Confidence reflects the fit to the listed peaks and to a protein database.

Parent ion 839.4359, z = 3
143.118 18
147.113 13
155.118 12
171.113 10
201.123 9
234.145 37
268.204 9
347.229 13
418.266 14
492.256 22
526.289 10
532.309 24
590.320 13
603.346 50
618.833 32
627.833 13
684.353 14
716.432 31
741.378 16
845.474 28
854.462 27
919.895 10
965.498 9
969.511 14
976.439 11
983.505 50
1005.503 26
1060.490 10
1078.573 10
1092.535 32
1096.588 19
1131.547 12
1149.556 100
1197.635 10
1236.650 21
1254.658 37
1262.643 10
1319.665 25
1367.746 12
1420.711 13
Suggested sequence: [+26.0157]-IKEEGTGIELTGIGSC[+57.0215]EIANALSK, probability 0.90
Calculated mass: 2515.2840 Da; Bond coverage: 20 of 23; Taxon: Mus musculus; Neutral mass: 2515.286 Da; Residues whose order the peaks leave open: I1-K2, G5-T6
Fragment matches:
internal GI-CO	143.12
y1	147.11
internal GI	171.11
y4-NH3 2+	201.12
y2	234.15
b2	268.20
y3	347.23
y4	418.27
b9 2+	492.26
b4	526.29
y5	532.31
b11-H2O 2+	590.32
y6	603.35
b12-H2O 2+	618.83
b12 2+	627.83
b6	684.35
y7	716.43
b7	741.38
y8	845.47
b8	854.46
b9-H2O	965.50
b9	983.51
y9	1005.50
b10-H2O	1078.57
y10	1092.54
b10	1096.59
y11-H2O	1131.55
y11	1149.56
b11	1197.64
b12-H2O	1236.65
b12	1254.66
y12	1262.64
y13	1319.67
b13	1367.75
y14	1420.71

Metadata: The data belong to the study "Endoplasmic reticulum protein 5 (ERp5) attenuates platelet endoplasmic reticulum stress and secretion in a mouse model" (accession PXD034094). Sampled organism(s): Mus musculus. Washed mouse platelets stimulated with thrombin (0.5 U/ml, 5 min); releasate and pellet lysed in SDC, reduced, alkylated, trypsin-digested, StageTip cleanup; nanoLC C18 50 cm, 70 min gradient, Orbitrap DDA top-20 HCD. For digestion, trypsin was used. The instrument in this experiment was Q Exactive HF; ions were fragmented by HCD.